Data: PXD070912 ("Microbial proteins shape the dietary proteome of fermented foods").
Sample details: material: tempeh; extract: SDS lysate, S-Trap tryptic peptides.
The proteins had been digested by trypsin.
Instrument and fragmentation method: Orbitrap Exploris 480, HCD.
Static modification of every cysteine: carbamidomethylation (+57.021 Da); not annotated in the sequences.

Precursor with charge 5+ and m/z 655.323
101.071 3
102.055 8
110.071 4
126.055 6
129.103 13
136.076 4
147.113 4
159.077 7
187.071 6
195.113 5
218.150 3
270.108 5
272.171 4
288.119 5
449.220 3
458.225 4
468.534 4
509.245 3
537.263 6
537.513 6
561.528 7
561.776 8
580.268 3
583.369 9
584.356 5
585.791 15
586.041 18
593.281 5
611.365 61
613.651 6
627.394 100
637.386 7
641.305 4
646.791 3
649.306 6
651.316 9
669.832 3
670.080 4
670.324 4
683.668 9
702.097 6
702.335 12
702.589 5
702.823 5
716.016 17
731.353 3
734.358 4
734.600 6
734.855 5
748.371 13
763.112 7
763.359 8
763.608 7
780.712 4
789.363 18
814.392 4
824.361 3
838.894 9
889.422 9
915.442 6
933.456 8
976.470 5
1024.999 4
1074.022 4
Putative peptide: KTEEATATTPPPPPPVASLEHGEGAHHEGEAK
Estimated confidence: 90%
Modifications: none
Molecular formula: C141H218N40O50
Bond coverage: 10 of 31
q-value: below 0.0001
Assigned peaks:
y1 147.113
y2 218.150
y6 670.324
y19^2 976.470
y19^3 651.316
y20^2 1024.999
y20^3 683.668
y21^3 716.016
y22^3 748.371
y23^3 780.712
y24^3 814.392
b7 731.353
b9 933.456
y1-H2O 129.103
y7-H2O 789.363
b9-H2O 915.442
b9-H2O^2 458.225
immonium E 102.055
immonium H 110.071